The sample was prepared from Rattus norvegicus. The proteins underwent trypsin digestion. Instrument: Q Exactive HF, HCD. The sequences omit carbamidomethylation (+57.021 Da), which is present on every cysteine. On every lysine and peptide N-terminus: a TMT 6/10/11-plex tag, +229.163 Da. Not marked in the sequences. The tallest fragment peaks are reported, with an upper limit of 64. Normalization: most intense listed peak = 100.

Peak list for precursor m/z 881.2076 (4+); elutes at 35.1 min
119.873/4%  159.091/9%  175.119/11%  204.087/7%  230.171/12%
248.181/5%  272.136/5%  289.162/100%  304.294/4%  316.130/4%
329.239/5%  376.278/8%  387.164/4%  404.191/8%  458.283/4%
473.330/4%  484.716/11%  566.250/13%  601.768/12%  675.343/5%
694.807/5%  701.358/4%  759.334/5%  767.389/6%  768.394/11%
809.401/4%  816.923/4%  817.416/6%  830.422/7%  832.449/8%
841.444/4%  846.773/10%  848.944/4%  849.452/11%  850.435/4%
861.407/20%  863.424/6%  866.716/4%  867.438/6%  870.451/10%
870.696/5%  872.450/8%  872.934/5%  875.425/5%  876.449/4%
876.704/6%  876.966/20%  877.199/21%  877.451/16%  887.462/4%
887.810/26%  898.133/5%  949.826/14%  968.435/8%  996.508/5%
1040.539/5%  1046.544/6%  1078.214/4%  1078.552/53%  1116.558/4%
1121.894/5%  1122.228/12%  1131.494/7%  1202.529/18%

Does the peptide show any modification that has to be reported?
Yes. Modification entry: deamidation on N23.

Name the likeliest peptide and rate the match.
VENEEGKCEVTEVNKLDGEASIN[Deamidated]NR
Conf.: very strong
Next best: none in contention

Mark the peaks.
175.119 (y1) | 230.171 (intact tag) | 272.136 (y2-NH3) | 289.162 (y2) | 329.239 (b1) | 387.164 (y3-NH3) | 404.191 (y3) | 458.283 (b2) | 675.343 (y6) | 701.358 (b4) | 767.389 (b9²⁺) | 816.923 (b10²⁺) | 830.422 (b5) | 849.452 (b16³⁺) | 861.407 (y8) | 867.438 (b11²⁺) | 876.704 (precursor-H2O⁴⁺) | 876.966 (precursor-NH3⁴⁺) | 887.810 (b17³⁺) | 898.133 (y20³⁺) | 949.826 (b19³⁺) | 1078.552 (b23³⁺) | 1116.558 (b24³⁺)

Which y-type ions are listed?
y1, y2, y3, y6, y8 and y20.

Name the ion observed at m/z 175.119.
For m/z 175.119, the assignment is y1: the last residue (R), charge 1+.